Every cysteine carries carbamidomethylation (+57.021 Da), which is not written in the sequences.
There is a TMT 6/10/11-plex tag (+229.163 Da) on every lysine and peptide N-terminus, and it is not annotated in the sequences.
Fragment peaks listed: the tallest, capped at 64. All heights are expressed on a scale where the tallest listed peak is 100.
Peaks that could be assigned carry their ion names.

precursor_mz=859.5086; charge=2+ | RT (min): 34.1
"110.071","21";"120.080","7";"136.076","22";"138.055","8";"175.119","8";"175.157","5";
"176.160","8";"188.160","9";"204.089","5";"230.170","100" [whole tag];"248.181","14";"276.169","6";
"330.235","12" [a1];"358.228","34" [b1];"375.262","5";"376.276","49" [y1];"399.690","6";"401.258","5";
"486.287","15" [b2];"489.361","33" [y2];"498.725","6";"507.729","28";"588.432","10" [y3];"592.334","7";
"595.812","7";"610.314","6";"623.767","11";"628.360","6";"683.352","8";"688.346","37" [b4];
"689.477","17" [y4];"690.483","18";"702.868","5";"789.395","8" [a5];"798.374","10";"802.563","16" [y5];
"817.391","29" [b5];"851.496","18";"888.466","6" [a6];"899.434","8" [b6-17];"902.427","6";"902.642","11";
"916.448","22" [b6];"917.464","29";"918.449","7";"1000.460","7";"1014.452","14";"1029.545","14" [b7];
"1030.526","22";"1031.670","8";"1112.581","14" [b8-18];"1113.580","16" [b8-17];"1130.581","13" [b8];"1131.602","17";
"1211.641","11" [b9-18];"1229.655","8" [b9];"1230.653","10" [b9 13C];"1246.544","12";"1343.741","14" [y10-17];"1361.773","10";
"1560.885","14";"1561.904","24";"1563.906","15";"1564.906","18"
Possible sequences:
1. QQSDEVLTVIK, 99%
Molecular formula: C70[13C]8H134N16[15N]2O24
Error: -0.1 ppm
Explained intensity: 51%
Bond coverage: 9 of 10
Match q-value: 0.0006
Protein match: Spondin-1 (SPON1, Q9HCB6)
Precursor neutral mass: 1717.003 Da
Residues the ladder does not order: S3-D4

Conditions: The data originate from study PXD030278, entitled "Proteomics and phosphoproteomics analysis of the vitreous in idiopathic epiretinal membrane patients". The material is from Homo sapiens. Experimental condition: material: vitreous humor. Protein digestion was performed with trypsin. Fragmentation: HCD; instrument: Orbitrap Exploris 480.